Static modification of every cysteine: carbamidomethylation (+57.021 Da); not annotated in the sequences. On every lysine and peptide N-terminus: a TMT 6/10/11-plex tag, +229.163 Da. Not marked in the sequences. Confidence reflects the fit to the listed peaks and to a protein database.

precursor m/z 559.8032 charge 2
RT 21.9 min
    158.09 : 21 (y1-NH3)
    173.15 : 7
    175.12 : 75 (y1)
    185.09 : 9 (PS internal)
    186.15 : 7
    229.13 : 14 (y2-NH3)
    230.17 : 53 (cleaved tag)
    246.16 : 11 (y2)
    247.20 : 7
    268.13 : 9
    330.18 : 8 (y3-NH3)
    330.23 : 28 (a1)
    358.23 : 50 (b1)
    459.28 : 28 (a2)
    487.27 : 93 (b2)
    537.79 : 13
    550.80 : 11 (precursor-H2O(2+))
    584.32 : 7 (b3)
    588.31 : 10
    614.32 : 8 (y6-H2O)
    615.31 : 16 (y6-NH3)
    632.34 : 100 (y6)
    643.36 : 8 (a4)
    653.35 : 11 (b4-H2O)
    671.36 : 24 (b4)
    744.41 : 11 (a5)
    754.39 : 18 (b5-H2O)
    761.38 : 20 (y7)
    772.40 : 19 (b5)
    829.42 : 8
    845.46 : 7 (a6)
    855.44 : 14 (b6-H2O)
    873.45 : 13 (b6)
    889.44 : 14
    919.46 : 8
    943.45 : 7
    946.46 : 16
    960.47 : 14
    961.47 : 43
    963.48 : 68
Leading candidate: QEPSTTAR
Chance of being right: 0.99
Other contenders: none
Molecular formula: C43[13C]4H80N13[15N]O17
Monoisotopic mass: 1117.5930 Da
Mass error: -1.1 ppm
Matched intensity: 75%
Species: Homo sapiens
Measured neutral mass: 1117.592 Da

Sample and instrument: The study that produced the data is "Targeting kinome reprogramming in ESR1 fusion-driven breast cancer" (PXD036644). Species in the dataset: Homo sapiens and Mus musculus. Sample details: material: patient-derived xenograft tumor; clinical group: ER-positive breast cancer; fraction: 05. Protein cleavage by trypsin. These are HCD spectra acquired on LTQ Orbitrap.